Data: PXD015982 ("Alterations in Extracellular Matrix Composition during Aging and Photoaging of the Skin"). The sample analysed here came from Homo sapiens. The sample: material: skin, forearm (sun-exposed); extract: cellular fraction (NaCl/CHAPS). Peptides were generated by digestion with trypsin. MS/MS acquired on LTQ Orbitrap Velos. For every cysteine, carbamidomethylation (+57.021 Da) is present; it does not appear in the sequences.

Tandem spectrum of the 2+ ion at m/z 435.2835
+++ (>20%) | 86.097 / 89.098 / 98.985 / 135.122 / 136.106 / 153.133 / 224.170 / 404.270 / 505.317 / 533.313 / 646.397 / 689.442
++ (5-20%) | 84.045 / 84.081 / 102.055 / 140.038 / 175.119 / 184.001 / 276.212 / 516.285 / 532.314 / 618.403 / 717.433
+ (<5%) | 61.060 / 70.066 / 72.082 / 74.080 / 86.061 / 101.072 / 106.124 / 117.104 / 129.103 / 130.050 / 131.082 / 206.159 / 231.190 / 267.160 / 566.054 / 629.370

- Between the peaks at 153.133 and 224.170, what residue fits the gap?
  A gap of 71.037 fits alanine (A), residue mass 71.037.

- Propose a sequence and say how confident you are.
  1. EQR(+6)ILAK(+6) (confidence 0.95)

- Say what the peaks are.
  153.133 [y1] | 224.170 [y2] | 533.313 [b4] | 267.160 [b4++] | 646.397 [b5] | 717.433 [b6] | 135.122 [y1-H2O] | 136.106 [y1-NH3] | 206.159 [y2-H2O] | 516.285 [b4-NH3] | 629.370 [b5-NH3] | 102.055 [a1] | 505.317 [a4] | 618.403 [a5] | 689.442 [a6] | 276.212 [int R(+6)I] | 404.270 [int QR(+6)I] | 84.045 [immonium E-H2O] | 86.097 [immonium L/I] | 101.072 [immonium Q]

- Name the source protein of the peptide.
  Fibrous sheath-interacting protein 2 (FSIP2, Q5CZC0), residues 158 to 164.

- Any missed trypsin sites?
  It has none.

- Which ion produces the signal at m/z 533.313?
  m/z 533.313 is identified as b4, representing the first 4 residues (EQRI), charge 1+.